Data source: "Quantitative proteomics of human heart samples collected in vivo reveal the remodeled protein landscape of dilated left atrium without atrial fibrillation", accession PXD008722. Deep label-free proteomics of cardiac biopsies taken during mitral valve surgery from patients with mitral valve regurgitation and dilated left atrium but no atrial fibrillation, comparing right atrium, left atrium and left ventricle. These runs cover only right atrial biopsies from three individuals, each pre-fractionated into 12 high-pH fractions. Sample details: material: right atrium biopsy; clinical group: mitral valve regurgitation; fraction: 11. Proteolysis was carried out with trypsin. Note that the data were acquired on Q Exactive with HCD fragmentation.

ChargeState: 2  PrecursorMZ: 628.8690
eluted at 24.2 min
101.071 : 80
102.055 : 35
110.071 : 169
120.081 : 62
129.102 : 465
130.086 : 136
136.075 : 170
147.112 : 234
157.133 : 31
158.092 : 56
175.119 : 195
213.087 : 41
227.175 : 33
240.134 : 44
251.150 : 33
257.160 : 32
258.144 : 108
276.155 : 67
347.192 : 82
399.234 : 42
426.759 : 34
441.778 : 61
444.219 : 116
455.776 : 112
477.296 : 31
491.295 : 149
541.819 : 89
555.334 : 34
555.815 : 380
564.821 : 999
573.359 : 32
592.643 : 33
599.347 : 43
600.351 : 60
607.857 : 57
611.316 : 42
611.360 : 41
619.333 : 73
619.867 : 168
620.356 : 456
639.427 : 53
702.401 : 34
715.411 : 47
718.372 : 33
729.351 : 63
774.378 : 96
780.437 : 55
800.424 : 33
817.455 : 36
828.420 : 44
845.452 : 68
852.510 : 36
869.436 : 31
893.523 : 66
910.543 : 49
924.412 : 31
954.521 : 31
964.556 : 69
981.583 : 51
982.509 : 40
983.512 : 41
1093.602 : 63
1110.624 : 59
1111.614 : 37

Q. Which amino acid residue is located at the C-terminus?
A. K, lysine.

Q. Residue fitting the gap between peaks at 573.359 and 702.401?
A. Observed 129.042, residue mass 129.043, matched to glutamate (E).

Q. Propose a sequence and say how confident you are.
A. RRIEELLAEK, 99%

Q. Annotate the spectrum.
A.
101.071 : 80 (none)
102.055 : 35 (E immonium)
110.071 : 169 (none)
120.081 : 62 (none)
129.102 : 465 (y1-H2O)
130.086 : 136 (y1-NH3)
136.075 : 170 (none)
147.112 : 234 (y1)
157.133 : 31 (none)
158.092 : 56 (none)
175.119 : 195 (none)
213.087 : 41 (none)
227.175 : 33 (int LL)
240.134 : 44 (none)
251.150 : 33 (none)
257.160 : 32 (none)
258.144 : 108 (y2-H2O)
276.155 : 67 (y2)
347.192 : 82 (y3)
399.234 : 42 (b6++)
426.759 : 34 (none)
441.778 : 61 (none)
444.219 : 116 (none)
455.776 : 112 (b7++)
477.296 : 31 (none)
491.295 : 149 (b8++)
541.819 : 89 (none)
555.334 : 34 (b4)
555.815 : 380 (b9++)
564.821 : 999 (none)
573.359 : 32 (y5)
592.643 : 33 (none)
599.347 : 43 (none)
600.351 : 60 (none)
607.857 : 57 (none)
611.316 : 42 (none)
611.360 : 41 (none)
619.333 : 73 (none)
619.867 : 168 (parent-H2O++)
620.356 : 456 (parent-NH3++)
639.427 : 53 (none)
702.401 : 34 (y6)
715.411 : 47 (none)
718.372 : 33 (none)
729.351 : 63 (none)
774.378 : 96 (none)
780.437 : 55 (b6-NH3)
800.424 : 33 (none)
817.455 : 36 (none)
828.420 : 44 (none)
845.452 : 68 (none)
852.510 : 36 (none)
869.436 : 31 (none)
893.523 : 66 (b7-NH3)
910.543 : 49 (b7)
924.412 : 31 (none)
954.521 : 31 (none)
964.556 : 69 (b8-NH3)
981.583 : 51 (b8)
982.509 : 40 (none)
983.512 : 41 (none)
1093.602 : 63 (b9-NH3)
1110.624 : 59 (b9)
1111.614 : 37 (none)

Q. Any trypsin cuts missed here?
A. 2 skipped, after R1 and R2.

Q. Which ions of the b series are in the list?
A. b4, b6, b7, b8 and b9.